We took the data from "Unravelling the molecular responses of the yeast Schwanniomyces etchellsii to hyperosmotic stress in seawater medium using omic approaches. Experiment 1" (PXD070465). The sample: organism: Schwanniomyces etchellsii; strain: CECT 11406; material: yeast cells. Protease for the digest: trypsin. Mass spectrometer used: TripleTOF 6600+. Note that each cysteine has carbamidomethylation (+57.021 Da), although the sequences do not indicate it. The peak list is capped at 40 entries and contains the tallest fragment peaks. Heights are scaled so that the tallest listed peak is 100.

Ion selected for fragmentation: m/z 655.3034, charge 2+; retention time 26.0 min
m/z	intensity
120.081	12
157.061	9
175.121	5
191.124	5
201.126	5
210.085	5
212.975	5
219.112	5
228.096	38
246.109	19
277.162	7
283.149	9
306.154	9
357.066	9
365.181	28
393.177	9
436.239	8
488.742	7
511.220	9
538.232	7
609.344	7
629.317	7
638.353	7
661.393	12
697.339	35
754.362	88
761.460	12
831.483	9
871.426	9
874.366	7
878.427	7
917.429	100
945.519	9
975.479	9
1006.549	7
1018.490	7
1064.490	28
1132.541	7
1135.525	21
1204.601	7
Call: SSAFYGNFFNR
Match confidence: 99%
Also possible: none in contention
Mods: none; Elemental formula: C61H80N16O17; Mass error: +2.7 ppm; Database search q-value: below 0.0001; Observed mass: 1308.592 Da
Assigned peaks: 120.081 (imm F), 157.061 (b2-18), 175.121 (y1), 219.112 (internal AF), 228.096 (b3-18), 246.109 (b3), 365.181 (a4), 393.177 (b4), 436.239 (y3), 538.232 (b5-18), 697.339 (y5), 754.362 (y6), 874.366 (b8), 917.429 (y7), 1064.490 (y8), 1135.525 (y9)